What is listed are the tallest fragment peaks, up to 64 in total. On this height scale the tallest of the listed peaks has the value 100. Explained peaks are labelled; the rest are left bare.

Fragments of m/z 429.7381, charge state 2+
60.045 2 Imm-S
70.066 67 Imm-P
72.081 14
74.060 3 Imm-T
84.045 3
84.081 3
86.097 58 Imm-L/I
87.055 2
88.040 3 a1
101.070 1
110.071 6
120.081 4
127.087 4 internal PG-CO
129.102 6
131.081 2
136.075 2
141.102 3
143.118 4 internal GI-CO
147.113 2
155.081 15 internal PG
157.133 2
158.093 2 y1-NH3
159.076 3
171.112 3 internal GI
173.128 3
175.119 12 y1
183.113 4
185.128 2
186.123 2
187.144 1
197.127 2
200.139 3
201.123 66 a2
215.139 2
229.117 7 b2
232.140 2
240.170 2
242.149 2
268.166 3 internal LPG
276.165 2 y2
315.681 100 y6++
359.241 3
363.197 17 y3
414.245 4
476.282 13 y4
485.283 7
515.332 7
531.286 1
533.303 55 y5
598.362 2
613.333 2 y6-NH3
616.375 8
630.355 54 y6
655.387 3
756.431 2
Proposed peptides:
#1 DLPGISTR	0.99
Theoretical neutral mass: 857.4607 Da
Error: +1.1 ppm
Cleavages seen: 6 of 7
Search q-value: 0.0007
Probably co-isolated: AGLTGVIAR [z=2] - b3 242.149, y3 359.241, y5 515.332, y6 616.375

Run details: Sample source (organism): Amycolatopsis mediterranei S699. Sample conditions: material: cells. Digest: trypsin. Which instrument? Q Exactive.